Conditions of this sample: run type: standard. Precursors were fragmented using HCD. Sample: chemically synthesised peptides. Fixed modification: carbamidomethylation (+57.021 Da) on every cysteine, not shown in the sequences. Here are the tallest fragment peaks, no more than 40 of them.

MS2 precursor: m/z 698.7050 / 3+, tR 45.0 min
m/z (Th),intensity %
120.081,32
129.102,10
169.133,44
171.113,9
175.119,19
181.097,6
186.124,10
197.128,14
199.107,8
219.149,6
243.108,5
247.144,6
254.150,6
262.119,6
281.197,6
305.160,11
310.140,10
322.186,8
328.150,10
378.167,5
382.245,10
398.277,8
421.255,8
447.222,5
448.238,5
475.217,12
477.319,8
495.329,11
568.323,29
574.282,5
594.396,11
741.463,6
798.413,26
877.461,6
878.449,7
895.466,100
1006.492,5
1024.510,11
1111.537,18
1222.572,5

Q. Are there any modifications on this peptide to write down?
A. Modifications to report: none.

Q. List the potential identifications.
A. PVGKLVFNQSEPTEFVFR (very strong)

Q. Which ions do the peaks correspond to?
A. 120.081 [immonium F] | 169.133 [a2] | 171.113 [int PT-CO] | 175.119 [y1] | 181.097 [int PT-H2O] | 186.124 [int GK] | 197.128 [b2] | 199.107 [int PT] | 219.149 [int VF-CO] | 243.108 [int NQ] | 247.144 [int VF] | 254.150 [b3] | 262.119 [int FN] | 305.160 [y2-NH3] | 310.140 [int EPT-H2O] | 322.186 [y2] | 328.150 [int EPT] | 378.167 [int TEF] | 382.245 [b4] | 398.277 [int VGKL] | 421.255 [y3] | 448.238 [y7²⁺] | 475.217 [int PTEF] | 477.319 [b5-H2O] | 495.329 [b5] | 568.323 [y4] | 574.282 [int PTEFV] | 594.396 [b6] | 741.463 [b7] | 798.413 [y6] | 877.461 [y7-H2O] | 895.466 [y7] | 1006.492 [y8-H2O] | 1024.510 [y8] | 1111.537 [y9] | 1222.572 [y10-NH3]